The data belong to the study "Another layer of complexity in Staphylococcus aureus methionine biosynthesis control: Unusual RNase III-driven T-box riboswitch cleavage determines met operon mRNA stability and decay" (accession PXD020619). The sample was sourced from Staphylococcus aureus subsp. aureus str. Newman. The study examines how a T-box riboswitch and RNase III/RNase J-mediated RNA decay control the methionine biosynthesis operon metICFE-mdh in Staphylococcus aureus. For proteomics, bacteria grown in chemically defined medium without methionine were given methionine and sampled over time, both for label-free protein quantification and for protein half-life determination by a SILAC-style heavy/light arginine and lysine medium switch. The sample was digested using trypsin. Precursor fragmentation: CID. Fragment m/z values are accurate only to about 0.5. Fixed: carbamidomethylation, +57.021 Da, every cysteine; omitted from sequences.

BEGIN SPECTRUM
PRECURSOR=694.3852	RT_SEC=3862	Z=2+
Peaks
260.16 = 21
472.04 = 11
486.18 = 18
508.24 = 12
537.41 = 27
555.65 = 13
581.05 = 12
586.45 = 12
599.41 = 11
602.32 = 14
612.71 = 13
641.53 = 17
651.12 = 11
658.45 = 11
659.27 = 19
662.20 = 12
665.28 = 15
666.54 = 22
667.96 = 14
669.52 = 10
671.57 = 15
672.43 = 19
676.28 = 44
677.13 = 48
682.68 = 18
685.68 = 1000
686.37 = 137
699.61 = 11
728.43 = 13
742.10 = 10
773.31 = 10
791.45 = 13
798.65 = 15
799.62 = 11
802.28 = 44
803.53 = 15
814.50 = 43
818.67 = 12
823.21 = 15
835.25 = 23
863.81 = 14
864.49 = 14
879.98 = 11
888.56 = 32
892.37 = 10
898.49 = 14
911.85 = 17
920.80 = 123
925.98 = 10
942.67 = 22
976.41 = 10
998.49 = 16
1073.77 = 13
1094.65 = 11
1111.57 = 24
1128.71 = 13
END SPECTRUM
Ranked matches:
1. QGEMKDLNVIIK [firm]
Chemical formula: C60H106N16O19S
Precursor error: +1.3 ppm
Bonds covered: 5 of 11
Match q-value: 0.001
Taxon: Staphylococcus aureus
Residues whose order the peaks leave open: Q1-E3, D6-L7, N8-I10, I11-K12
Fragment ions: y2 = 260.16 | y7 = 814.50 | y8 = 942.67 | y9^2 = 537.41 | b7 = 802.28 | b10-NH3 = 1111.57 | a8 = 888.56 | parent-H2O^2 = 685.68 | parent-NH3^2 = 686.37